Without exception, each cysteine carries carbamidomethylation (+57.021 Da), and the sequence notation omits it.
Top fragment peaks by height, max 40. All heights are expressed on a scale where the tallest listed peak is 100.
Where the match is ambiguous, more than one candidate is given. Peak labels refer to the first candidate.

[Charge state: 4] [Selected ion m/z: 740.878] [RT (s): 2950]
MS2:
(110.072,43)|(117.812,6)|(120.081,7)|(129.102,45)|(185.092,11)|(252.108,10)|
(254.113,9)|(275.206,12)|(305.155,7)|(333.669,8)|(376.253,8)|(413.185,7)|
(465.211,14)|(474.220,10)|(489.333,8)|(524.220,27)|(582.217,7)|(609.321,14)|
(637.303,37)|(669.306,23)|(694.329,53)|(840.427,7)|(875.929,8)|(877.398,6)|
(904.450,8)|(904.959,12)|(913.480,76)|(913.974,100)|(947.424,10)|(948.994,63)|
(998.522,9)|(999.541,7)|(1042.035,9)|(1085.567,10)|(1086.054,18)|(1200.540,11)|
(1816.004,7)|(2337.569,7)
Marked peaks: [(275.206, "y2"), (376.253, "y3"), (489.333, "y4"), (913.480, "y15^2+"), (609.321, "y15^3+"), (948.994, "y16^2+"), (998.522, "y17^2+"), (1042.035, "y18^2+"), (1085.567, "y19^2+"), (252.108, "b3"), (524.220, "b6"), (637.303, "b7"), (694.329, "b8"), (129.102, "y1-H2O"), (904.959, "y15-NH3^2+"), (947.424, "b11-H2O"), (474.220, "b11-H2O^2+"), (185.092, "PS internal"), (110.072, "H immonium"), (120.081, "F immonium"), (913.974, "y15^2+ 13C")]
Peptide: GGHSGQLGPSSVAPSFRPEDELEHLTKK
Reliability: 90%
Modifications: none; Formula: C128H202N38O43; Monoisotopic mass: 2959.4788 Da; Matched intensity: 78%; Cleavages seen: 12 of 27; Protein: Lipoma-preferred partner (LPP, Q93052); Taxon: Homo sapiens; Stretches of unproven order: G1-H3, S4-Q6, P14-H24

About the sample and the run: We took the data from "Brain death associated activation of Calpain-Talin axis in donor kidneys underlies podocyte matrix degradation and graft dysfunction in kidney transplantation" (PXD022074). Sampled organism(s): Homo sapiens. Sample conditions: run type: fraction series; material: kidney cortex biopsy, pooled; fraction: gel slice 10. The peptides come from proteins digested with trypsin. Note that the instrument was Q Exactive HF.